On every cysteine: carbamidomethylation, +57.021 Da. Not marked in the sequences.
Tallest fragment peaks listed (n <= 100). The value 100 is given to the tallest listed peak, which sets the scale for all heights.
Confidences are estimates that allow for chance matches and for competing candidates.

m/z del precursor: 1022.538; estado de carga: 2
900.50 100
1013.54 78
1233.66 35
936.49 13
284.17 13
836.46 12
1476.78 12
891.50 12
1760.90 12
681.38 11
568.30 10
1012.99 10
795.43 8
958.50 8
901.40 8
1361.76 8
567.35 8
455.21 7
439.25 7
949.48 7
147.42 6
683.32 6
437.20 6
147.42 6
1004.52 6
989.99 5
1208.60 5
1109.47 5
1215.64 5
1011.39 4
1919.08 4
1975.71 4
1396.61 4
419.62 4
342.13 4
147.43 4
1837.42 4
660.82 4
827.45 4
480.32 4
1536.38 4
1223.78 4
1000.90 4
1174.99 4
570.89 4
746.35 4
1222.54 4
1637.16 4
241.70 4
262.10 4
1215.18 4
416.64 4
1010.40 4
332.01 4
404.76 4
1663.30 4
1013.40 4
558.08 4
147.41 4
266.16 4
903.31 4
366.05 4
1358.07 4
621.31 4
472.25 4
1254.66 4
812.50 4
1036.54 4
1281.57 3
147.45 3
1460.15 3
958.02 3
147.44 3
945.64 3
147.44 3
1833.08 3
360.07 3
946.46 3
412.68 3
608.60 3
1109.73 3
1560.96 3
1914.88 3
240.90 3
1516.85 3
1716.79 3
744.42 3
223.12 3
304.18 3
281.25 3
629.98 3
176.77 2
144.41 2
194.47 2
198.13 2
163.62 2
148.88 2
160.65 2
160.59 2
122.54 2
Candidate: EDPLLDKPTAQPIVQDHK (99%)
Formula: C90H146N24O30 | Calculated mass: 2043.0637 Da | Intensity explained: 56% | Observed mass: 2043.061 Da | Order taken from the database: P8-Q11, P12-D16
Assigned peaks: y2+ (284.17), y7+ (836.46), y11+ (1233.66), y12+ (1361.76), y12++ (681.38), y13+ (1476.78), y14++ (795.43), y16++ (900.50), y17++ (958.02), b3+ (342.13), b4+ (455.21), b5+ (568.30), b6+ (683.32), b11+ (1208.60), b16+ (1760.90), b17++ (949.48), y2-H2O+ (266.16), y11-H2O+ (1215.64), y16-H2O++ (891.50), b4-H2O+ (437.20), prec-H2O++ (1013.54), internal DPLL (439.25), internal PLLDK (567.35)

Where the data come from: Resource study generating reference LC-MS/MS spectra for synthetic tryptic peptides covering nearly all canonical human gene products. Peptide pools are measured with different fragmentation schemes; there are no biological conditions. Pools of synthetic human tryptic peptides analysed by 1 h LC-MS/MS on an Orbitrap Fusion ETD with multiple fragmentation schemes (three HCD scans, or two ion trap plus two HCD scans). Recorded for this sample: run type: standard. Fragment ions were generated by HCD. Material: synthetic peptides.